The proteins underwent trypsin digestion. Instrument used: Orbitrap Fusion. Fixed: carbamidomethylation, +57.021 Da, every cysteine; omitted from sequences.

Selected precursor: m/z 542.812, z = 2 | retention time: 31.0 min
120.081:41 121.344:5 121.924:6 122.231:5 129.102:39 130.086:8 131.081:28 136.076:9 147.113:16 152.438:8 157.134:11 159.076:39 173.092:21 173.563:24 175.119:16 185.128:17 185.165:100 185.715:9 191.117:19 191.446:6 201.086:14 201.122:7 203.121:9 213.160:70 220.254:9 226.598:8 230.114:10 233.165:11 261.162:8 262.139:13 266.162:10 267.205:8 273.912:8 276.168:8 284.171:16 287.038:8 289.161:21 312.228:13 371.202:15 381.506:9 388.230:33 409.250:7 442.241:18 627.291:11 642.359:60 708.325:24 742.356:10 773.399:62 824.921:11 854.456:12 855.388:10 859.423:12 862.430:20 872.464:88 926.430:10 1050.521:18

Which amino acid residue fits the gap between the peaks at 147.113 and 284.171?
The gap comes to 137.058. The residue that fits is histidine (H), residue mass 137.059.

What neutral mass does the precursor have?
The expression (m/z − 1.00728) × 2 evaluates to 1083.609 Da.

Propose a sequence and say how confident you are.
LVVMSLASHK (prob. 99%)

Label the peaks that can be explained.
  185.165 a2
  872.464 y8
  213.160 b2
  773.399 y7
  642.359 y6
  129.102 y1-H2O
  159.076 int(AS)
  131.081 int(AS-CO)
  442.241 y4
  185.128 int(LA)
  284.171 y2
  147.113 y1
  371.202 y3
  312.228 b3
  854.456 y8-H2O
  157.134 int(LA-CO)
  266.162 y2-H2O
  130.086 y1-NH3
  201.122 int(SL)

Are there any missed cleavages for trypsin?
Missed cleavages: none.